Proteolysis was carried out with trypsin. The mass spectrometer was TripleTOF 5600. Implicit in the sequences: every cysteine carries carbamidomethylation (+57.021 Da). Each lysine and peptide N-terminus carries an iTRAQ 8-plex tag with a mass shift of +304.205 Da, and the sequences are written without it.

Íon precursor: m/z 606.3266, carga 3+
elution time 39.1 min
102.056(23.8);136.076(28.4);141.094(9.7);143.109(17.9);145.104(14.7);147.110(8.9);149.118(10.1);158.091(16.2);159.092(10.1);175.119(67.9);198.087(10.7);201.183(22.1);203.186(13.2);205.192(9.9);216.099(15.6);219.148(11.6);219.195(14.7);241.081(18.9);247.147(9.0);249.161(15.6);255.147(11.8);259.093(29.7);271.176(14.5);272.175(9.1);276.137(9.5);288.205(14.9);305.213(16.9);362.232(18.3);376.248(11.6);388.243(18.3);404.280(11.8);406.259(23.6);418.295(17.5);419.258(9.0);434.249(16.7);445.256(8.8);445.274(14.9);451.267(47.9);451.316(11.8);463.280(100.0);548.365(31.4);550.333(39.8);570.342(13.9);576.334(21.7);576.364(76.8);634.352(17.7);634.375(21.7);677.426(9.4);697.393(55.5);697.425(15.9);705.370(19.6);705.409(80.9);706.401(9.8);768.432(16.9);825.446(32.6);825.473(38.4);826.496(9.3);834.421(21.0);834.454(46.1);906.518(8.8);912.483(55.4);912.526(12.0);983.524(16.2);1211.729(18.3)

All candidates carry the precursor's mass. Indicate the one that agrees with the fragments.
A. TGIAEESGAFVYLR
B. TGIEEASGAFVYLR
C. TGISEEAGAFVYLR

B.

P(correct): 99%
Fragment annotation:
102.06	immonium E
136.08	immonium Y
158.09	y1-NH3
175.12	y1
198.09	ASG-H2O internal
216.10	ASG internal
241.08	EE-H2O internal
259.09	EE internal
271.18	y2-NH3
288.21	y2
305.21	cleaved tag
406.26	b1
445.27	b2-H2O
451.27	y3
463.28	b2
548.37	a3
550.33	y4
576.36	b3
697.39	y5
705.41	b4
768.43	y6
825.47	y7
834.45	b5
912.48	y8
983.52	y9